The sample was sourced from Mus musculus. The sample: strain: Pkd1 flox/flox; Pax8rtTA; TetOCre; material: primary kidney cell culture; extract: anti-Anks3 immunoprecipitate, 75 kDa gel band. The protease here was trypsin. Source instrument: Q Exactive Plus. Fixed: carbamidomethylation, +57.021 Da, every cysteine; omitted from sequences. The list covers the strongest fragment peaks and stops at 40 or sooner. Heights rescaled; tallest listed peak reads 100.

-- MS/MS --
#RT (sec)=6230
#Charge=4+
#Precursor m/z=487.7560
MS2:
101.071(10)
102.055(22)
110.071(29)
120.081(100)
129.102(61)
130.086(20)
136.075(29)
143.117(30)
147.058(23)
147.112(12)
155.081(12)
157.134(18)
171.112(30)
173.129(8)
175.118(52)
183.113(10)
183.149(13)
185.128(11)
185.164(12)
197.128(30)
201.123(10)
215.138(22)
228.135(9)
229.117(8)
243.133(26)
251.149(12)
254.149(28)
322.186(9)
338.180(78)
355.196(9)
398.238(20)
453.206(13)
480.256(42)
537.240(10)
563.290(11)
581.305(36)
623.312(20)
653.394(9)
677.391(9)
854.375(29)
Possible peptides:
  KVPGVTAIELDEDTGTFR	fairly high
Modified residues: none
Chemical formula: C85H138N22O30
Calculated monoisotopic mass: 1946.9949 Da
Share of listed intensity explained: 35%
Bond coverage: 5 of 17
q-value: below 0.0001
Protein match: RNA-binding protein FXR1 (Fxr1, Q61584)
Residues: 246-263
Neutral mass: 1946.995 Da
Peak annotations:
175.118  y1
322.186  y2
480.256  y4
581.305  y5
653.394  b7
563.290  y5-18
183.113  b4-17^2
254.149  internal VPG
355.196  internal PGVT
102.055  immonium E
120.081  immonium F